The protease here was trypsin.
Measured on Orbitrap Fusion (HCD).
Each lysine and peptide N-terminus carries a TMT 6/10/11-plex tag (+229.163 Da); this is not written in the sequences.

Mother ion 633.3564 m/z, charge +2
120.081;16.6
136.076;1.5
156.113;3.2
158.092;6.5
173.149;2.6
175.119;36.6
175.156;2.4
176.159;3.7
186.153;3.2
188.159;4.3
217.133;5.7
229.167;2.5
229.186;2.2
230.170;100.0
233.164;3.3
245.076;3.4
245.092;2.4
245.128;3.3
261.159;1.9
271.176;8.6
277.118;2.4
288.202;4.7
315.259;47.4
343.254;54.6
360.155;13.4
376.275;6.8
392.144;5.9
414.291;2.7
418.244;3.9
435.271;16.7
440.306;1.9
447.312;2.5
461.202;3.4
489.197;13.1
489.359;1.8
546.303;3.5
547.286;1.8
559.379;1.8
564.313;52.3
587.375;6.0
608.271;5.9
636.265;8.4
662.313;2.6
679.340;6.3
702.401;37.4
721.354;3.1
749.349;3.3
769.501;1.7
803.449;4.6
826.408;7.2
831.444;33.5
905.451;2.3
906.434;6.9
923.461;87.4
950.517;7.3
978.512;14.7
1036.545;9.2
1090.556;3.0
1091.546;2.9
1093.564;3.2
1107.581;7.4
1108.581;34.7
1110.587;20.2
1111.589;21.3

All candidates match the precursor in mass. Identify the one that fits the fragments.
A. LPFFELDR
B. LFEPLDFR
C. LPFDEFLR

(C)
How many b and y ions match? 7 for A, 3 for B and 13 for C.

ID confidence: 0.99
Peaks accounted for:
  175.119 y1 +R
  288.202 y2 +L
  435.271 y3 +F
  564.313 y4 +E
  679.340 y5 +D
  826.408 y6 +F
  923.461 y7 +P
  343.254 b1 +L
  440.306 b2 +P
  587.375 b3 +F
  702.401 b4 +D
  831.444 b5 +E
  978.512 b6 +F
  158.092 y1-NH3
  271.176 y2-NH3
  418.244 y3-NH3
  546.303 y4-H2O
  547.286 y4-NH3
  662.313 y5-NH3
  905.451 y7-H2O
  906.434 y7-NH3
  315.259 a1
  559.379 a3
  803.449 a5
  950.517 a6
  217.133 int PF-CO
  233.164 int FL-CO
  245.076 int DE
  245.128 int PF
  261.159 int FL
  277.118 int EF
  360.155 int PFD
  392.144 int FDE
  489.197 int PFDE
  636.265 int PFDEF
  749.349 int PFDEFL
  120.081 imm F
  230.170 cleaved tag